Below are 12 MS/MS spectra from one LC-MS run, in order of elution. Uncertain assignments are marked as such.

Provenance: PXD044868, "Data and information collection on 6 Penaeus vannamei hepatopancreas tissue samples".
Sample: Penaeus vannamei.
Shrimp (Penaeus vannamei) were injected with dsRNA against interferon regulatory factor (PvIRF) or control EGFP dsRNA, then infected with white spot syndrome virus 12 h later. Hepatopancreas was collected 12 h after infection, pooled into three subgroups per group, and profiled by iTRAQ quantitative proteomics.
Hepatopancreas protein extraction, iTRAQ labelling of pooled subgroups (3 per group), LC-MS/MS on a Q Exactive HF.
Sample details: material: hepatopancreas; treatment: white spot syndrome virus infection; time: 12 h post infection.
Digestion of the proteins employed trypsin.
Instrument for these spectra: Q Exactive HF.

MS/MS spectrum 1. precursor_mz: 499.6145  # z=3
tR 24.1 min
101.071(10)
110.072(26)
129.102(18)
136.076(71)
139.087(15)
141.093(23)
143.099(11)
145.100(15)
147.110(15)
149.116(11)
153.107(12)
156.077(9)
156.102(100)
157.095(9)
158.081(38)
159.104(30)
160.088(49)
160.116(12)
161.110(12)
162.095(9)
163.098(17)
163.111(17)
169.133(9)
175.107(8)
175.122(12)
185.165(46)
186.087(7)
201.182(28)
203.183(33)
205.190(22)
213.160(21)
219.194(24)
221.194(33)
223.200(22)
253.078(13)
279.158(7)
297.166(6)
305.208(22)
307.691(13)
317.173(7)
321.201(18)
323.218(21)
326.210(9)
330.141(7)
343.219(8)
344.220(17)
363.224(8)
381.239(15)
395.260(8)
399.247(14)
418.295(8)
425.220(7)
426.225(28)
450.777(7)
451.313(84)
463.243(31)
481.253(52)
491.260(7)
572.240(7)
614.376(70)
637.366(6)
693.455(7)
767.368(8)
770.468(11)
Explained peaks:
* 451.313 = y1 +K(itraq8)
* 614.376 = y2 +Y
* 307.691 = y2++
* 770.468 = y4 +GV
* 213.160 = b2 +IV
* 767.368 = b9-NH3
* 185.165 = a2
* 330.141 = int. GGNT
* 101.071 = imm. Q
* 136.076 = imm. Y
* 305.208 = whole tag
Interpretation: IVGGNTGQGVYK(itraq8) (prob. 0.50); alternatively something else (prob. 0.50)

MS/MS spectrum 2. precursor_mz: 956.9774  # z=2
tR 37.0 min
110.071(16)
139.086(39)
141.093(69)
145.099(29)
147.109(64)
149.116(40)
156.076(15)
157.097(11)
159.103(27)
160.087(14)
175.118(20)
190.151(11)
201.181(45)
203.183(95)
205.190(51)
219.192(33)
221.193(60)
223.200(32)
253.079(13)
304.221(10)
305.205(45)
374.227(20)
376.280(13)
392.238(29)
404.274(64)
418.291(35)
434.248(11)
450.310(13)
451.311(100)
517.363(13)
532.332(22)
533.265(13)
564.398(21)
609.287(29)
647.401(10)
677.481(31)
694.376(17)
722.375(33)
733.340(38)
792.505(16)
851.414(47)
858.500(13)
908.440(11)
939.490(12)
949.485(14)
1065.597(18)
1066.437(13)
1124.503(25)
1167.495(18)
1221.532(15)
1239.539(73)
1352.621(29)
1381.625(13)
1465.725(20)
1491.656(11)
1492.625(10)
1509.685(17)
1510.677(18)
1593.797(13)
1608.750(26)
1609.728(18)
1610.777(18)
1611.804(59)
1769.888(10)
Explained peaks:
* 175.118 = y1 +R
* 533.265 = y4 +EQT
* 733.340 = y6 +AE
* 1066.437 = y9 +SMD
* 1167.495 = y10 +T
* 1381.625 = y12 +TI
* 1509.685 = y13 +Q
* 404.274 = b1 +(itraq8)-V
* 532.332 = b2 +Q
* 1065.597 = b7
* 1491.656 = y13-H2O
* 376.280 = a1
* 1510.677 = y13 isotope
Interpretation: (itraq8)-VQTITSMDAEEQTR (prob. 0.90)

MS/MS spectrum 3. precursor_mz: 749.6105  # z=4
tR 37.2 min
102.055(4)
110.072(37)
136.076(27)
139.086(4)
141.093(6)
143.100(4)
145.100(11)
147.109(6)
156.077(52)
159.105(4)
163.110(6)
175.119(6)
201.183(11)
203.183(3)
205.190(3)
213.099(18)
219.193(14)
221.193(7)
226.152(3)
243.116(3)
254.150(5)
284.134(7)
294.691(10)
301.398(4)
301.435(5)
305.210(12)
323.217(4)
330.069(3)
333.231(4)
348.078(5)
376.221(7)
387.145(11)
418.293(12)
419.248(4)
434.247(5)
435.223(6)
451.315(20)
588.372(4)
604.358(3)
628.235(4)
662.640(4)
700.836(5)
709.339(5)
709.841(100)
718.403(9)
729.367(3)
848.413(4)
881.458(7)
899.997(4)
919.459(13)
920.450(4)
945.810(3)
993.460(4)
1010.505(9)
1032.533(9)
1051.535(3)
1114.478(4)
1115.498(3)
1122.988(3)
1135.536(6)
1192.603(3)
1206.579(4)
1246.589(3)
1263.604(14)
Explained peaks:
* 451.315 = y1 +K(itraq8)
* 588.372 = y2 +H
* 294.691 = y2++
* 376.221 = y3++ +Y
* 993.460 = y13++
* 662.640 = y13+++
* 418.293 = b1 +(itraq8)-I
* 604.358 = b3 +GE
* 718.403 = b5 +GG
* 881.458 = b6 +Y
* 1010.505 = b7 +E
* 1122.988 = b17++
* 628.235 = int. PYDDH
* 102.055 = imm. E
* 110.072 = imm. H
* 136.076 = imm. Y
* 305.210 = whole tag
Interpretation: (itraq8)-IGEGGYEPYDDHLDYTDYHK(itraq8) (prob. 0.90)

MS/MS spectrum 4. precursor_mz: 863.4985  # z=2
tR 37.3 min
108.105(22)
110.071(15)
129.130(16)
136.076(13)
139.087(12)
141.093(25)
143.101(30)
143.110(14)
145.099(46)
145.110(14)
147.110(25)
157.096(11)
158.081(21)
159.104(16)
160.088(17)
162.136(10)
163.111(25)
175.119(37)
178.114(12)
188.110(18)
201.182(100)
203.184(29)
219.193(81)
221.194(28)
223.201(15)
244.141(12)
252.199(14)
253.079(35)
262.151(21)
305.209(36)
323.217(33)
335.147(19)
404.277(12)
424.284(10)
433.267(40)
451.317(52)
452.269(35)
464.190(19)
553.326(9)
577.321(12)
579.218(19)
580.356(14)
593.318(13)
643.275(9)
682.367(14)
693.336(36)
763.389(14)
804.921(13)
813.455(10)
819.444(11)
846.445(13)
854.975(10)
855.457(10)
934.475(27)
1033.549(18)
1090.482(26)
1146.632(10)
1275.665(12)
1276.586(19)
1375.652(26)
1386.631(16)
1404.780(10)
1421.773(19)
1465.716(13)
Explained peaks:
* 451.317 = y1 +K(itraq8)
* 580.356 = y2 +E
* 433.267 = b1 +(itraq8)-Q
* 577.321 = b3 +GS
* 819.444 = b5 +IE
* 934.475 = b6 +D
* 1033.549 = b7 +V
* 1146.632 = b8 +I
* 1275.665 = b9 +E
* 854.975 = prec-NH3++
* 305.209 = whole tag
Interpretation: (itraq8)-QGSIEDVIEK(itraq8) (prob. 0.85); alternatively something else (prob. 0.15)

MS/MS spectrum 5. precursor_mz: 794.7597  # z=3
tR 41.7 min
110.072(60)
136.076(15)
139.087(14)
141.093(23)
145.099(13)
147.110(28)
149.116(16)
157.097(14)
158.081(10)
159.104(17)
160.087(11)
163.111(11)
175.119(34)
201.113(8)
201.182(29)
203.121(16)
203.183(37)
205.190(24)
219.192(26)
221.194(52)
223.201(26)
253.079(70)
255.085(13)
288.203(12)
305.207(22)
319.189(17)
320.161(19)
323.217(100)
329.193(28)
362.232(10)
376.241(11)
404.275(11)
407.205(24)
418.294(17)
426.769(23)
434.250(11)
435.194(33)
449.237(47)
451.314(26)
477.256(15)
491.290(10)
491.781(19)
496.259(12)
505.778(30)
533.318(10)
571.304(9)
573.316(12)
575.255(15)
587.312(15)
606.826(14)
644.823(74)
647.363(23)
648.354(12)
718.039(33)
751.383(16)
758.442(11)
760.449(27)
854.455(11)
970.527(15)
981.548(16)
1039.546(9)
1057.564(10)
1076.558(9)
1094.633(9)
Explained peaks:
* 175.119 = y1 +R
* 288.203 = y2 +I
* 758.442 = y6
* 970.527 = y8 +PD
* 1057.564 = y9 +S
* 426.769 = b2++ +(itraq8)-K(itraq8)D
* 491.290 = b3++ +E
* 571.304 = b4++ +C(cam)
* 606.826 = b5++ +A
* 477.256 = y8-NH3++
* 1039.546 = y9-H2O
Interpretation: (itraq8)-K(itraq8)DEC(cam)ALSPDLVEEIR (prob. 0.90)

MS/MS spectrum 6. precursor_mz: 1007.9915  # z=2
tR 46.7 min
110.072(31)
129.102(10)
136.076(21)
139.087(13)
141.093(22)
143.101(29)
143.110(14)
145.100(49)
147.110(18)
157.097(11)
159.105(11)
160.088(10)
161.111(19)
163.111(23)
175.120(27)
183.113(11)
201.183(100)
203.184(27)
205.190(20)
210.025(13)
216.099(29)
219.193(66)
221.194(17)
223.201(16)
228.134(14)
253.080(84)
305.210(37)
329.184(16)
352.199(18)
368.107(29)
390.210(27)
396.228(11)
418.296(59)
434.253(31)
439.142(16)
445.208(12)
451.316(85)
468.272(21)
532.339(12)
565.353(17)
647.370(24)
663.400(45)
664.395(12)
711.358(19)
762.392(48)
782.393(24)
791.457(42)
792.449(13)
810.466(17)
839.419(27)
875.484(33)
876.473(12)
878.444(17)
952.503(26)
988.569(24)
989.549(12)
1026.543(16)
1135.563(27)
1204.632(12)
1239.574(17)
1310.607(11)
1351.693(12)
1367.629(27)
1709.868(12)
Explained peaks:
* 468.272 = b1 +(itraq8)-Y
* 711.358 = b3 +EN
* 782.393 = b4 +A
* 839.419 = b5 +G
* 952.503 = b6 +L
* 1239.574 = b9 +GDD
* 1310.607 = b10 +A
* 1367.629 = b11 +G
* 136.076 = imm. Y
* 305.210 = whole tag
Interpretation: (itraq8)-YENAGLGDDAGVTNIAM (prob. 0.80); alternatively something else (prob. 0.20)

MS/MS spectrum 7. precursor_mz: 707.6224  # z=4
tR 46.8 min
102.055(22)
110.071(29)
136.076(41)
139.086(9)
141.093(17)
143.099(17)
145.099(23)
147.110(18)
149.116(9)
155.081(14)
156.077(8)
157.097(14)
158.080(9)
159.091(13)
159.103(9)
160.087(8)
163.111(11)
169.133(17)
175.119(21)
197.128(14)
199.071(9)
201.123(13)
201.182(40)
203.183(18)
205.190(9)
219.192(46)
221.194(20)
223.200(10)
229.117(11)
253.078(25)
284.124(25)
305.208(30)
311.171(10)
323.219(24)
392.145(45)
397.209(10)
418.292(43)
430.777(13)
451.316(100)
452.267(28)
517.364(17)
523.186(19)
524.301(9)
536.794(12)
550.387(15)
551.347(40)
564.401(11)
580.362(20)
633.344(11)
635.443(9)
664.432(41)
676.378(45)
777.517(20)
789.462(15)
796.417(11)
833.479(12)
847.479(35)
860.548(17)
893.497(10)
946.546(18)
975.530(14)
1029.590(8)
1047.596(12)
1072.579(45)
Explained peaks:
* 451.316 = y1 +K(itraq8)
* 550.387 = y2 +V
* 860.548 = y5 +PVN
* 430.777 = y5++
* 551.347 = b2 +(itraq8)-FV
* 664.432 = b3 +L
* 102.055 = imm. E
Interpretation: (itraq8)-FVLSN(deam)GNDEELVESEPVNVK(itraq8) (prob. 0.50); alternatively (itraq8)-FVLSNGN(deam)DEELVESEPVNVK(itraq8) (prob. 0.10); alternatively something else (prob. 0.40)
Too few site-determining ions to place the modification firmly.

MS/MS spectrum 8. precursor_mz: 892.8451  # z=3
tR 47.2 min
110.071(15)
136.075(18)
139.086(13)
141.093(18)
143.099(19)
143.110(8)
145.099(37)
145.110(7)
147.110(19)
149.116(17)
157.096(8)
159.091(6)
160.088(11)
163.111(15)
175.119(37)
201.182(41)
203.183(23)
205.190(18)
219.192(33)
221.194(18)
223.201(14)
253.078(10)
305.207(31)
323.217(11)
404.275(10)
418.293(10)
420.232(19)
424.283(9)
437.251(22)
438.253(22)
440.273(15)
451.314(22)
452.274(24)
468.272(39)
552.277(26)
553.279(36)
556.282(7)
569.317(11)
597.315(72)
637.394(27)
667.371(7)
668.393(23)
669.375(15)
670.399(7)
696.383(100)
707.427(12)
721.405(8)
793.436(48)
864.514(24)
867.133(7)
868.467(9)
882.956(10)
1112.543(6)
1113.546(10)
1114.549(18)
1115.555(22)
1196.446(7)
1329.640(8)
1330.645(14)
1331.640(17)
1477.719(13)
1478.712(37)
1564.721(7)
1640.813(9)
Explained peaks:
* 451.314 = y1 +K(itraq8)
* 637.394 = y2 +W
* 420.232 = b1 +(itraq8)-D
* 721.405 = b4 +STL
* 868.467 = b5 +F
* 707.427 = b7++ +IK(itraq8)
* 159.091 = imm. W
Interpretation: (itraq8)-DSTLFIK(itraq8)PELTAN(deam)WK(itraq8) (prob. 0.30); alternatively (itraq8)-DSTLFIK(itraq8)PELTANWK(itraq8) with an M+1 precursor (prob. 0.05); alternatively something else (prob. 0.65)
A deamidated peptide is hard to tell from a heavier isotope of the unmodified one.

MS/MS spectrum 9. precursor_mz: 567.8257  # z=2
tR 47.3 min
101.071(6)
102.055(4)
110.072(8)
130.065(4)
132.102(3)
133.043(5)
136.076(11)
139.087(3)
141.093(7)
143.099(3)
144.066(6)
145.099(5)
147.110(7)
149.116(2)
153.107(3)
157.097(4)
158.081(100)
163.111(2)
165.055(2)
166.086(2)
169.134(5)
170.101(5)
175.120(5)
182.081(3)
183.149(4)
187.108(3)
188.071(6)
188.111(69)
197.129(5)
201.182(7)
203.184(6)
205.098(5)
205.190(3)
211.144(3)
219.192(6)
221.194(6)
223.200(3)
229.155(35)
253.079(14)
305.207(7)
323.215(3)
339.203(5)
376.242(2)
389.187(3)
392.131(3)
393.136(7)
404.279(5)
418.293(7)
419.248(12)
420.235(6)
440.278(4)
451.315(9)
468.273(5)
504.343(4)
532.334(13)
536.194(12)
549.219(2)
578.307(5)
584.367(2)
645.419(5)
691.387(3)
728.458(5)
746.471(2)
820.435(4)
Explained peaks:
* 132.102 = y1 +L
* 229.155 = y2 +P
* 389.187 = y3 +C(cam)
* 419.248 = b1 +(itraq8)-N
* 532.334 = b2 +I
* 645.419 = b3 +L
* 746.471 = b4 +T
* 211.144 = y2-H2O
* 728.458 = b4-H2O
* 504.343 = a2
* 133.043 = imm. C(cam)
Interpretation: (itraq8)-NILTC(cam)PL (prob. 0.98)

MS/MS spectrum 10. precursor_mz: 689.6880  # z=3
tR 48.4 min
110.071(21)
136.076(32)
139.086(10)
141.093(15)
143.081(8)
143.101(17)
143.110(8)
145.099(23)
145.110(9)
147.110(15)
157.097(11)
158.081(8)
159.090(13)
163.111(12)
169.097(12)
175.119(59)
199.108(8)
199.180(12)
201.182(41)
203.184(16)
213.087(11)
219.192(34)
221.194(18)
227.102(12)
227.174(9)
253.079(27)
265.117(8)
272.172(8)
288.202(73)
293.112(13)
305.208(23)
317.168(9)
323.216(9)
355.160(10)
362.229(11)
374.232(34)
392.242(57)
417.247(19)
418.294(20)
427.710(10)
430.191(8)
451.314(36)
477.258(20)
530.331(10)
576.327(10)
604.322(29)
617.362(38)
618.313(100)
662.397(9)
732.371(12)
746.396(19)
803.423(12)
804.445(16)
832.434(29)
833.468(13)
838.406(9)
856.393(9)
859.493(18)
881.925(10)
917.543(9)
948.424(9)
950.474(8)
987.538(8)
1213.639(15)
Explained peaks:
* 175.119 = y1 +R
* 288.202 = y2 +L
* 417.247 = y3 +E
* 530.331 = y4 +L
* 617.362 = y5 +S
* 746.396 = y6 +E
* 859.493 = y7 +L
* 987.538 = y8 +Q
* 1213.639 = y10 +PE
* 732.371 = y12++ +LD(na)
* 838.406 = y14++ +PD
* 392.242 = b1 +(itraq8)-S
* 604.322 = b3 +PD
* 576.327 = a3
* 355.160 = int. PEQ
Interpretation: (itraq8)-SPDLDPEQLESLELR with a sodium ion in place of a proton (+21.982 Da) (unlocalised) (prob. 0.90)

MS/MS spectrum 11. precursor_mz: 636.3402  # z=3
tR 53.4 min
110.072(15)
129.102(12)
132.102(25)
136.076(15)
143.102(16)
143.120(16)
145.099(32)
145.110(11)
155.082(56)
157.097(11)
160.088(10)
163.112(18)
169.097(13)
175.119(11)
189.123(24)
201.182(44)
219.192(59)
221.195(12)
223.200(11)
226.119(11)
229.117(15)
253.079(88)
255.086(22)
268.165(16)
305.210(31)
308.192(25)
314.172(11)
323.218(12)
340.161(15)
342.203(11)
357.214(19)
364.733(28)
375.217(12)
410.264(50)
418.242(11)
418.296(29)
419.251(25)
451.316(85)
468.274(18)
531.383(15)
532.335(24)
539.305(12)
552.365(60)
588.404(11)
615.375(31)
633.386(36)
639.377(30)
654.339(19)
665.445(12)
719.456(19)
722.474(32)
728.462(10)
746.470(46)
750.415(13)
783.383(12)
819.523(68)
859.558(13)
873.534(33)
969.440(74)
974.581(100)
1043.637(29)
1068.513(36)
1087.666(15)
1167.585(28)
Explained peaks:
* 132.102 = y1 +L
* 189.123 = y2 +G
* 357.214 = y4 +PA
* 468.274 = b1 +(itraq8)-Y
* 539.305 = b2 +A
* 654.339 = b3 +D
* 783.383 = b4 +E
* 969.440 = b6 +AD
* 1068.513 = b7 +V
* 1167.585 = b8 +V
* 136.076 = imm. Y
* 305.210 = whole tag
Interpretation: (itraq8)-YADEADVVIVGGGPAGL (prob. 0.99)

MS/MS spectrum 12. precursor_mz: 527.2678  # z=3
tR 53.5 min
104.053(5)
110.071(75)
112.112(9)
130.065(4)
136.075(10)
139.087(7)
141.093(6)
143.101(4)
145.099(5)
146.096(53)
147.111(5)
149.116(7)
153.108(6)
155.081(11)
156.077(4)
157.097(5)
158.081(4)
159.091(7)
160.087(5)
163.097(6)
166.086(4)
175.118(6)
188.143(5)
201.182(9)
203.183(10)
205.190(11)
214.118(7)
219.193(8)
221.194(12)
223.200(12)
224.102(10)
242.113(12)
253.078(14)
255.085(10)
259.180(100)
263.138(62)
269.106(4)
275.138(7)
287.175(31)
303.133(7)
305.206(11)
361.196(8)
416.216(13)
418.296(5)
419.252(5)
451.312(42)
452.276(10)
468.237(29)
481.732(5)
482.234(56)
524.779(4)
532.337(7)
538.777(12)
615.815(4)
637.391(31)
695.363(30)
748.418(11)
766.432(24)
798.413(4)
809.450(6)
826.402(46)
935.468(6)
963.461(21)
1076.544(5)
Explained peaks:
* 166.086 = y1 +F
* 263.138 = y2 +P
* 452.276 = b1 +(itraq8)-F
* 695.363 = b3 +QD
* 826.402 = b4 +M
* 963.461 = b5 +H
* 482.234 = b5++
* 1076.544 = b6 +I
* 538.777 = b6++
* 615.815 = b8++ +PG
* 798.413 = a4
* 935.468 = a5
* 224.102 = int. PGS-H2O
* 242.113 = int. PGS
* 104.053 = imm. M
* 110.071 = imm. H
Interpretation: (itraq8)-FQDMHIPGSPF (prob. 0.99)